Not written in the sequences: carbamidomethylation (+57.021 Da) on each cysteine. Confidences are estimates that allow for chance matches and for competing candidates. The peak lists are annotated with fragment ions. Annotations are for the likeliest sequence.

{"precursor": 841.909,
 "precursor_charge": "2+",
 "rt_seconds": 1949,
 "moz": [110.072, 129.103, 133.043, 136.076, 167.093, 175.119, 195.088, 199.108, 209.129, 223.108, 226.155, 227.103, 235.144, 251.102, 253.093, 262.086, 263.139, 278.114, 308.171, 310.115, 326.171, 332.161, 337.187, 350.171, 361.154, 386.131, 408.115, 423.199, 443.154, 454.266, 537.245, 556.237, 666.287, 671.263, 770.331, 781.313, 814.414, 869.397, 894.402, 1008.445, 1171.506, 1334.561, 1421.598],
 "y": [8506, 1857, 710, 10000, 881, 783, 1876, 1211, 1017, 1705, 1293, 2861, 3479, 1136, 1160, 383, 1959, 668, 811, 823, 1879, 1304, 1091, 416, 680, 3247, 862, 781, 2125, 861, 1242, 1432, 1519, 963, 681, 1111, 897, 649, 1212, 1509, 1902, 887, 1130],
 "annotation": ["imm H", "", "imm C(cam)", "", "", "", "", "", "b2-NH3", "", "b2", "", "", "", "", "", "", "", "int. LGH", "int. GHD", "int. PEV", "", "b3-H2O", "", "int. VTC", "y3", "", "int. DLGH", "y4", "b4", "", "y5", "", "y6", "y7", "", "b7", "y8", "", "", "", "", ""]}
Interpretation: KPEVTCVVVDLGHDD [near certain]
Elemental formula: C71H115N19O26S
Monoisotopic mass: 1681.7981 Da
Matched intensity: 40%
Bond coverage: 8 of 14
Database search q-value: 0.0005
Source protein: Immunoglobulin heavy constant mu (IGHM, H9GZQ9)
Taxon: Equus caballus
Specificity: one end was not made by the enzyme
Residues the ladder does not order: K1-P2, E3-V4, T5-V7, H13-D15

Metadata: Sample origin: Equus caballus. Sample details: material: synovial fluid; extract: native (no depletion). Proteolysis was carried out with trypsin. Analysis was carried out on Q Exactive.